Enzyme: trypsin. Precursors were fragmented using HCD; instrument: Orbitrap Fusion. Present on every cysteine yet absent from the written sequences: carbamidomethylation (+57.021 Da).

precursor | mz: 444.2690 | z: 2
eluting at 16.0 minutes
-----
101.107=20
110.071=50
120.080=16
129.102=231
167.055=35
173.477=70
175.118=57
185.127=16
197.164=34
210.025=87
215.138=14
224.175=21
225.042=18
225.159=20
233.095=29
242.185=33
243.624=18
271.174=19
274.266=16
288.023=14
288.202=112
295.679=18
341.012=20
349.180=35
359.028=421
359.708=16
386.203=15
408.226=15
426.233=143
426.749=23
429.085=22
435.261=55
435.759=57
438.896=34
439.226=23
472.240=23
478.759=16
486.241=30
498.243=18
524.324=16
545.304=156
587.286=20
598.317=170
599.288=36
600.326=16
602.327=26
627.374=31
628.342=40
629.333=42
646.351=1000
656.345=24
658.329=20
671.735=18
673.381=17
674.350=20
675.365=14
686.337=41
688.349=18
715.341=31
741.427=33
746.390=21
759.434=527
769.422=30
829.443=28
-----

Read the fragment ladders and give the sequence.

The precursor, m/z 444.2690 with charge state 2+, has neutral mass 886.523 Da.

y series from the C-terminal end, starting value H2O + H+ (19.018):
y1 175.118: +156.100 = R
y2 288.202: +113.084 = L/I
y ion 545.304: +257.102 = a gap (could be A + W, or C(+57.02) + P, or E + Q, in either order)
y ion 646.351: +101.047 = T
y ion 759.434: +113.083 = L/I
Delta mass, final y ion to intact peptide (MH+): 128.10 = K

Combined: KLT(257.102 Da)LR. These steps give only the mass of each gap. Read L as L or I.

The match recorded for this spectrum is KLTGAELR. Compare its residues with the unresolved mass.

The gap of 257.102 is GAE, calculated 257.101.
Calculated mass 886.524 Da; observed 886.523 Da.

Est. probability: 0.99
Interpreted peaks: 101.107 [a1+], 175.118 [y1+], 215.138 [int(LT)], 224.175 [b2-H2O+], 225.159 [b2-NH3+], 242.185 [b2+], 271.174 [y2-NH3+], 288.202 [y2+], 435.261 [precursor-H2O++], 435.759 [precursor-NH3++], 545.304 [y5+], 628.342 [y6-H2O+], 646.351 [y6+], 741.427 [y7-H2O+], 759.434 [y7+]